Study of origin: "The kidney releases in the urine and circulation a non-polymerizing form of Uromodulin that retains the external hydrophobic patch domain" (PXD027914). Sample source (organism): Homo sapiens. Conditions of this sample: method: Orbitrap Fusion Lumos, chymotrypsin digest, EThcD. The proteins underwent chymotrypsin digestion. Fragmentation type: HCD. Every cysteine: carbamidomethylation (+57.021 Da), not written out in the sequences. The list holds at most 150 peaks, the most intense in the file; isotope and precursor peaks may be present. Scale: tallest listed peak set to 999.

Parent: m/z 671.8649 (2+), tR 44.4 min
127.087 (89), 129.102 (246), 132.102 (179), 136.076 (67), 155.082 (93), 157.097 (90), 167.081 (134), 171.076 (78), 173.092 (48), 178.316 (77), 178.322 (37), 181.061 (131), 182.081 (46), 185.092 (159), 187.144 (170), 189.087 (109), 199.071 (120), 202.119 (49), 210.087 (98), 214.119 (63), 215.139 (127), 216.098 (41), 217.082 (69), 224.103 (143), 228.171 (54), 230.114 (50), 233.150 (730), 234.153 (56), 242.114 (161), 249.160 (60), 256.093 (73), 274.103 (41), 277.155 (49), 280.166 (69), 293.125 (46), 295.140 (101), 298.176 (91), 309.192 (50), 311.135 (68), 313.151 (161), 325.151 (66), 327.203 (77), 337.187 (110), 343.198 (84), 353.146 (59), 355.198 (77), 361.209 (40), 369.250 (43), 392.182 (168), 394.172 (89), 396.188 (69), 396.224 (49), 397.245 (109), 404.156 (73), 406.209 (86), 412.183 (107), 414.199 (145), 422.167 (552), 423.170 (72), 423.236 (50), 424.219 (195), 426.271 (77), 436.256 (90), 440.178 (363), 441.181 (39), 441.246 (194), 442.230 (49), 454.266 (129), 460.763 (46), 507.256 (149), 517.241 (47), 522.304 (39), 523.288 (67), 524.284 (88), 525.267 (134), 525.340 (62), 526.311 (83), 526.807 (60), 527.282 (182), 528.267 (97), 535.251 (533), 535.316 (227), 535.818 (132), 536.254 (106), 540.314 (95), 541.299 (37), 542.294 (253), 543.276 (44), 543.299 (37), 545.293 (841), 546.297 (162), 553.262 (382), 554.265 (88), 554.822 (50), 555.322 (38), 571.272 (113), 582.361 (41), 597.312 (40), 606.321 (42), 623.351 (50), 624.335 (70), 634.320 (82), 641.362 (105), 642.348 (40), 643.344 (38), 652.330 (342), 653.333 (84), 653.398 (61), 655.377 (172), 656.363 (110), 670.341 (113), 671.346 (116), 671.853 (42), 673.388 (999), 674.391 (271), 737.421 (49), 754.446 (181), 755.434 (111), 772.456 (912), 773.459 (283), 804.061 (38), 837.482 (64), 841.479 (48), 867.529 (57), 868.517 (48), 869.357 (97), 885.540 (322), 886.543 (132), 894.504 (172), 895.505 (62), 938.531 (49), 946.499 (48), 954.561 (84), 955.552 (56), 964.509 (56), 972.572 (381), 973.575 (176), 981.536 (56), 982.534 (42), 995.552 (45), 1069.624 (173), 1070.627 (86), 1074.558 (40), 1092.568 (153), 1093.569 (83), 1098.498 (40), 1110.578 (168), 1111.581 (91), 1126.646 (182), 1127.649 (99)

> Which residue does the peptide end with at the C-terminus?
Leucine or isoleucine, written L/I.

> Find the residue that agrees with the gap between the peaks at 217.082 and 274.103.
The interval measures 57.021 and matches glycine (G), residue mass 57.021.

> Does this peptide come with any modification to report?
None.

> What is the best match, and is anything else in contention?
ESGPSLVKPSQTL, 0.99

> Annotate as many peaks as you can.
y1 +L 132.102; y2 +T 233.150; y3 +Q 361.209; y5 +PS 545.293; y7 +VK 772.456; y8 +L 885.540; y9 +S 972.572; y10 +P 1069.624; y10(2+) 535.316; y11 +G 1126.646; b2 +ES 217.082; b3 +G 274.103; b6 +PSL 571.272; b11 1110.578; b12(2+) +T 606.321; y2-18 215.139; y3-18 343.198; y5-18 527.282; y5-17 528.267; y6-18 655.377; y6-17 656.363; y7-18 754.446; y7-17 755.434; y8-18 867.529; y8-17 868.517; y9-18 954.561; y9-17 955.552; y10-18(2+) 526.311; y11-18(2+) 554.822; b2-18 199.071; b3-18 256.093; b4-18 353.146; b5-18 440.178; b6-18 553.262; b7-18 652.330; b10-18 964.509; b11-18 1092.568; b12-18(2+) 597.312; a2 189.087; a6 543.276; internal GP-28 127.087; internal GP 155.082; internal PS-28 157.097; internal PS-18 167.081; internal PS 185.092; internal QT-28 202.119; internal SQ 216.098; internal SGP-18 224.103; internal VK 228.171; internal QT 230.114; internal SGP 242.114; internal PSL-18 280.166; internal PSQ-18 295.140; internal PSL 298.176; internal PSQ 313.151; internal GPSL 355.198; internal PSLV 397.245; internal PSQT 414.199; internal KPSQ 441.246; internal PSLVK 525.340; y2 M+1 234.153; b5-18 M+1 441.181; y10(2+) M+1 535.818; y5 M+1 546.297; b6-18 M+1 554.265; y11-18(2+) M+1 555.322; b7-18 M+1 653.333; y7 M+1 773.459; y8 M+1 886.543; y9 M+1 973.575; y10 M+1 1070.627; b11-18 M+1 1093.569; b11 M+1 1111.581; y11 M+1 1127.649

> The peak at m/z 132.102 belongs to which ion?
m/z: 132.102 | Ion: y1 | Description: the last residue (L), charge 1+

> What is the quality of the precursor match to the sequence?
From the calculated m/z, 671.8643, an error of +0.9 ppm follows.

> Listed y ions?
y1, y2, y3, y5, y7, y8, y9, y10 and y11.